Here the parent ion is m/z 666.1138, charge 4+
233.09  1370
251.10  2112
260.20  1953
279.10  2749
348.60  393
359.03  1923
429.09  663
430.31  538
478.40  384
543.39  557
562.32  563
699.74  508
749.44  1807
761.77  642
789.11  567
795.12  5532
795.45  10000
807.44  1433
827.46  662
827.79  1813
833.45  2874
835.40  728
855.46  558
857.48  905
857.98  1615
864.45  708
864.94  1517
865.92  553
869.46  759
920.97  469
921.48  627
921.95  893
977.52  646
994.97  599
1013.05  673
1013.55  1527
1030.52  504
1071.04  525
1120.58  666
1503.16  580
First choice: YDTADRILTDSIQRAGDNILAVLK, probable, 90%
Elemental formula: C115H193N33O39; Theoretical neutral mass: 2660.4133 Da; Explained intensity: 59%; Bonds covered: 8 of 23; Measured neutral mass: 2660.426 Da; Residues the ladder does not order: T3-I7, T9-D10, S11-I19, A21-V22, L23-K24
Assigned peaks:
233.09  1370 <n/a>
251.10  2112 <a2+>
260.20  1953 <y2+>
279.10  2749 <b2+>
348.60  393 <n/a>
359.03  1923 <n/a>
429.09  663 <n/a>
430.31  538 <y4+>
478.40  384 <n/a>
543.39  557 <y5+>
562.32  563 <n/a>
699.74  508 <n/a>
749.44  1807 <y14++>
761.77  642 <n/a>
789.11  567 <n/a>
795.12  5532 <y22+++>
795.45  10000 <y22+++ isotope>
807.44  1433 <n/a>
827.46  662 <n/a>
827.79  1813 <n/a>
833.45  2874 <y23+++>
835.40  728 <b7+>
855.46  558 <n/a>
857.48  905 <y16++>
857.98  1615 <y16++ isotope>
864.45  708 <n/a>
864.94  1517 <n/a>
865.92  553 <n/a>
869.46  759 <n/a>
920.97  469 <n/a>
921.48  627 <n/a>
921.95  893 <n/a>
977.52  646 <n/a>
994.97  599 <b18-NH3++>
1013.05  673 <n/a>
1013.55  1527 <n/a>
1030.52  504 <n/a>
1071.04  525 <n/a>
1120.58  666 <n/a>
1503.16  580 <n/a>

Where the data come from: Material from Homo sapiens was analysed. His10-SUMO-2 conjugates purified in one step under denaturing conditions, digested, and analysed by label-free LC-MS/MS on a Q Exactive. Experimental condition: strain: U2OS; treatment: hydroxyurea; time: 2 h; extract: His10-SUMO-2 conjugate purification (denaturing). The proteins were cleaved with trypsin. The fragments were produced by HCD.